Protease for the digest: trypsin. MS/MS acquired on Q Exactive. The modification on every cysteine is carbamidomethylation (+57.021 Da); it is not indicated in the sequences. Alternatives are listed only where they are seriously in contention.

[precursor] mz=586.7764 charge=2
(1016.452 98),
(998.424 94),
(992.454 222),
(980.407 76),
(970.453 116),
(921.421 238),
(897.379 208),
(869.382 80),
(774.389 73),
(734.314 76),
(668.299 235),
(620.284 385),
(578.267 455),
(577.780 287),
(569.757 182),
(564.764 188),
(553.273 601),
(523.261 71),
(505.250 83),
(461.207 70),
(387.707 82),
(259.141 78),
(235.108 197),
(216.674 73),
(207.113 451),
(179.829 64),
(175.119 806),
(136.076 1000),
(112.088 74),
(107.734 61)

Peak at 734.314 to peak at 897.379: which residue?
The gap is 163.065, which matches tyrosine (Y), residue mass 163.063.

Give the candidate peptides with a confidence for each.
1) YANRDGGYTR (0.99)

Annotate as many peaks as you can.
  112.088 immonium R-NH3
  136.076 immonium Y
  175.119 y1+
  207.113 a2+
  235.108 b2+
  259.141 y2-NH3+
  461.207 y8-NH3++
  505.250 b4+
  553.273 y5+
  577.780 p-H2O++
  578.267 p-NH3++
  620.284 b5+
  668.299 y6+
  734.314 b7+
  897.379 b8+
  921.421 y8-NH3+
  980.407 b9-H2O+
  992.454 y9-NH3+
  998.424 b9+

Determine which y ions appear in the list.
y1, y5 and y6.